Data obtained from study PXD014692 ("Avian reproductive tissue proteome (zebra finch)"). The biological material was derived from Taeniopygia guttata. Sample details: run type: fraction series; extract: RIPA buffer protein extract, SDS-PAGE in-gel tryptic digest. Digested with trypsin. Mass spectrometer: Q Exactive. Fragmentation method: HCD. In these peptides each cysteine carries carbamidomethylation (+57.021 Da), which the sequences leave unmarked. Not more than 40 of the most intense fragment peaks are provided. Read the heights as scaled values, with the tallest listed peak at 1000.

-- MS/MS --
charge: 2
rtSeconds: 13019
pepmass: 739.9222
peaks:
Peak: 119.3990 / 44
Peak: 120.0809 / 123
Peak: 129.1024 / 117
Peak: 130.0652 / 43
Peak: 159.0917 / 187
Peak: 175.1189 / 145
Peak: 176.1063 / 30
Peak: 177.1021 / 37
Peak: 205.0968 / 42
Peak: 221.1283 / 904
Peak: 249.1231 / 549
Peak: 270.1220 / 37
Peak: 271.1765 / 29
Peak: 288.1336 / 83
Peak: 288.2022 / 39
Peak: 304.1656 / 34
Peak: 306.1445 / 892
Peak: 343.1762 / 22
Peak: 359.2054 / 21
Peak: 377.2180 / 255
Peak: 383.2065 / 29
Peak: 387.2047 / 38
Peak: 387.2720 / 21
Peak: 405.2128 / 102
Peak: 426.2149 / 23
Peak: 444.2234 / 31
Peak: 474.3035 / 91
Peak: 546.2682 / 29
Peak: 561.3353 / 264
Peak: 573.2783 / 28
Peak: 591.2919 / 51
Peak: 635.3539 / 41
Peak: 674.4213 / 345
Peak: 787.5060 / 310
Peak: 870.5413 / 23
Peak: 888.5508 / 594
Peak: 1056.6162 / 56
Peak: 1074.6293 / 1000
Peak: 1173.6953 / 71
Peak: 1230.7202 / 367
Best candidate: TFGVWTLLSSVIR
Estimated confidence: 0.99
Also possible: nothing close
Modifications: none | Molecular formula: C70H111N17O18 | Calculated monoisotopic mass: 1477.8293 Da | Precursor mass error: +0.4 ppm | Share of listed intensity explained: 94% | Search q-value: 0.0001 | Measured neutral mass: 1477.830 Da | Stretches of unproven order: T1-F2
Fragment annotation: 120.0809: Imm-F; 159.0917: Imm-W; 175.1189: y1; 177.1021: internal FG-CO; 205.0968: internal FG; 221.1283: a2; 249.1231: b2; 271.1765: y2-NH3; 288.1336: b3-H2O; 288.2022: y2; 304.1656: internal FGV; 306.1445: b3; 343.1762: internal GVW; 377.2180: a4; 387.2047: b4-H2O; 387.2720: y3; 405.2128: b4; 444.2234: internal GVWT; 474.3035: y4; 561.3353: y5; 573.2783: b5-H2O; 591.2919: b5; 674.4213: y6; 787.5060: y7; 870.5413: y8-H2O; 888.5508: y8; 1056.6162: y9-H2O; 1074.6293: y9; 1173.6953: y10; 1230.7202: y11